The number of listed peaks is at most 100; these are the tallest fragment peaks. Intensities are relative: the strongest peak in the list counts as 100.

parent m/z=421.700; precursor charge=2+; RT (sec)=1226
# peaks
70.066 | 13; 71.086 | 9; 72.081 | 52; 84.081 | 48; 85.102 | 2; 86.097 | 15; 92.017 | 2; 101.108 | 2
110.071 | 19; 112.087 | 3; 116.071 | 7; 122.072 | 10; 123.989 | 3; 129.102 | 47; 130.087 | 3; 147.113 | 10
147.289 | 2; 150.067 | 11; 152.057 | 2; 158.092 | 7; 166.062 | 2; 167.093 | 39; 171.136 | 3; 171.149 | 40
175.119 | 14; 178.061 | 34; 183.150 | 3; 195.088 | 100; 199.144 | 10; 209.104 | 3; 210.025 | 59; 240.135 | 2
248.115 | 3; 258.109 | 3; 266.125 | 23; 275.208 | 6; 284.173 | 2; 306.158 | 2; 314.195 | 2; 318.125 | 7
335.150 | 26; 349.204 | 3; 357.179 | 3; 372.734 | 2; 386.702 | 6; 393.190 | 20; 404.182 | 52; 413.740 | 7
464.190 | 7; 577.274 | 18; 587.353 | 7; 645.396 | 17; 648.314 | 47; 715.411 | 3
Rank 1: GHALEC[Carbamidomethyl]R, 99%
Modifications: carbamidomethylation on C6 | Elemental formula: C33H55N13O11S | Monoisotopic mass: 841.3865 Da | Explained intensity: 42% | Protein match: Biotin carboxylase (accC, P37798) | Position in protein: 332-338 | Species: Pseudomonas aeruginosa
Assignments: 86.097 imm(L/I), 110.071 imm(H), 112.087 imm(R-NH3), 158.092 y1-NH3, 167.093 a2, 175.119 y1, 195.088 b2, 209.104 HA internal, 248.115 b3-H2O, 266.125 b3, 318.125 y2-NH3, 335.150 y2, 393.190 y6^2+, 464.190 y3, 577.274 y4, 648.314 y5

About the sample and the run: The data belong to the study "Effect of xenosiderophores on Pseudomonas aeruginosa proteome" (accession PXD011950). The material is from Pseudomonas aeruginosa PAO1. Sample conditions: strain: PAO1; material: cell lysate; medium: iron-starvation medium. Protein cleavage by trypsin. Instrument used: Q Exactive.